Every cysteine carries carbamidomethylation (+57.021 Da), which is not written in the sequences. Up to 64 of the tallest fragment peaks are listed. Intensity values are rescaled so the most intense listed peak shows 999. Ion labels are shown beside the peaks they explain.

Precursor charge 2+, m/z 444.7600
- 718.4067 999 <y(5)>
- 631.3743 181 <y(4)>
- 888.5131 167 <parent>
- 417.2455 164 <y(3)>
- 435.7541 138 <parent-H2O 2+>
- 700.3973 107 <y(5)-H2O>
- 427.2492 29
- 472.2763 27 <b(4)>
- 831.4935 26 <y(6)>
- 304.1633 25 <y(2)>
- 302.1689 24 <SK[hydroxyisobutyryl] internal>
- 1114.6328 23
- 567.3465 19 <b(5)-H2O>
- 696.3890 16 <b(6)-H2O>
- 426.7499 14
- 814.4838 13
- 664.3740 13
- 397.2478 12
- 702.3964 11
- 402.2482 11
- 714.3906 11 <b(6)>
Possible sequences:
1. GLSK[hydroxyisobutyryl]IER [0.90]
Explained intensity: 94%
Backbone bonds with an ion: 6 of 6
Order taken from the database: none

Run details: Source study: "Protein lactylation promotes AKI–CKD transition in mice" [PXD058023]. The sample originates from Mus musculus. Experimental condition: material: kidney. Digestion was done with trypsin. Recorded on timsTOF Pro. Fragments with a clear isotope pattern were recalculated as singly charged ions.